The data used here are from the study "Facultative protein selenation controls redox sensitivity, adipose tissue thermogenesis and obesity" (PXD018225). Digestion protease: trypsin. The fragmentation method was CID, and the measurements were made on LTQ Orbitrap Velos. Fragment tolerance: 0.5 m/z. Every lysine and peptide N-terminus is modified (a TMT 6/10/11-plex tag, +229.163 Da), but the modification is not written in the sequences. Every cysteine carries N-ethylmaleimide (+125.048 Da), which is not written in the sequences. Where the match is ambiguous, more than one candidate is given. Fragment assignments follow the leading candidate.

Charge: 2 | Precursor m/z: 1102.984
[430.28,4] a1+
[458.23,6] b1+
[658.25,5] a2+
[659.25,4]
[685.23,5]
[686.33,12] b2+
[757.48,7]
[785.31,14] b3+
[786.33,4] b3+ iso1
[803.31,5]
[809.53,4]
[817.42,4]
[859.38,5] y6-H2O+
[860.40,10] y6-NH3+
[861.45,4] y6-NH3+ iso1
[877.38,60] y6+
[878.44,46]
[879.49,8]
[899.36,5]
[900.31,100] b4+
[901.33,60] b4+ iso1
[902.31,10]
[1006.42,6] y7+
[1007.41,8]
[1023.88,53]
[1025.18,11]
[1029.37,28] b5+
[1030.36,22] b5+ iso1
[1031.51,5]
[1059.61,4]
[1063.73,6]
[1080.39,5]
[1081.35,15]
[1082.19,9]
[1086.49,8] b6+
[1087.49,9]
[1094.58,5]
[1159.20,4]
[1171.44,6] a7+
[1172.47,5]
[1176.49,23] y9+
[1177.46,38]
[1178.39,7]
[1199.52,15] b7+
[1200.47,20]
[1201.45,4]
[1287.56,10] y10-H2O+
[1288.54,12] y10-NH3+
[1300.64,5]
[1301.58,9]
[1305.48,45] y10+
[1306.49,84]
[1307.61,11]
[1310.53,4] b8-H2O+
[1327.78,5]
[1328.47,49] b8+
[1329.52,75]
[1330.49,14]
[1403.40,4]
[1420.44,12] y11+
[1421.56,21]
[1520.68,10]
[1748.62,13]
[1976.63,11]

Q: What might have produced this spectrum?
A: CCVDEGLEPTCFER (secure, 99%)

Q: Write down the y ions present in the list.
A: y6, y7, y9, y10 and y11.

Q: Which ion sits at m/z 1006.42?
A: m/z 1006.42 is identified as y7+, representing the last 7 residues (EPTCFER), charge 1+.